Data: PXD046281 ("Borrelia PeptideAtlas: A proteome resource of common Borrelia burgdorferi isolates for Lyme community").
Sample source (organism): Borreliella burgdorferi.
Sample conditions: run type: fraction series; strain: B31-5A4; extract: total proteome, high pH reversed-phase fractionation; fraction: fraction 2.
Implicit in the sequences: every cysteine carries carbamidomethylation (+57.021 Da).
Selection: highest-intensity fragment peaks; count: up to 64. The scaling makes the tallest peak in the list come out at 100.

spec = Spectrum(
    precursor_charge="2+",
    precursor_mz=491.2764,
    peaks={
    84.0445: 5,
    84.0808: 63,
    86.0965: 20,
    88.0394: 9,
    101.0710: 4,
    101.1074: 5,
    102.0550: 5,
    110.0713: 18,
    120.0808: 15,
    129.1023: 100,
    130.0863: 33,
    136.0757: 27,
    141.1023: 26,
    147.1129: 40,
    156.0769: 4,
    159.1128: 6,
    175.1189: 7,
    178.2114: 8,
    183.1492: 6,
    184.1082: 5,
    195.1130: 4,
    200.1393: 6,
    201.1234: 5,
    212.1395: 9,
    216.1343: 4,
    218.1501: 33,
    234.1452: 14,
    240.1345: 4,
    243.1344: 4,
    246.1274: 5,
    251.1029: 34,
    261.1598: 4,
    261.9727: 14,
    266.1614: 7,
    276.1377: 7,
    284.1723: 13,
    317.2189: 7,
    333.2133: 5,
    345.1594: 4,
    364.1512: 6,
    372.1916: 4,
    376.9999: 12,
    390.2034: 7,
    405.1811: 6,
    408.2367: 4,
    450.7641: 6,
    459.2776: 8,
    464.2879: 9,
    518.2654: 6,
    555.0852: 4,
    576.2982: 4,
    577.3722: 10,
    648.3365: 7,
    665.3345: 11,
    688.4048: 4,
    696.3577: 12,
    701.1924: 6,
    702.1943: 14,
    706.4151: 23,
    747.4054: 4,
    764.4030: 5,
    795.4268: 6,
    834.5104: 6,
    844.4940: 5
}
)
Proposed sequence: M(+15.99)KEIFVAK (0.99)
Modifications: oxidation on M1
Theoretical neutral mass: 980.5365 Da
Mass error: +1.8 ppm
Matched intensity: 58%
Order taken from the database: none
Peak labels: 84.04 is E-H2O immonium, 84.08 is K-NH3 immonium, 86.10 is L/I immonium, 101.11 is K immonium, 102.06 is E immonium, 120.08 is F immonium, 129.10 is y1-H2O, 130.09 is y1-NH3, 147.11 is y1, 200.14 is y2-H2O, 201.12 is y2-NH3, 212.14 is b2-CH4SO, 218.15 is y2, 276.14 is b2, 317.22 is y3, 372.19 is int. EIF-H2O, 390.20 is int. EIF, 405.18 is b3, 459.28 is prec-CH4SO²⁺, 464.29 is y4, 518.27 is b4, 577.37 is y5, 665.33 is b5, 688.40 is y6-H2O, 706.42 is y6, 764.40 is b6, 834.51 is y7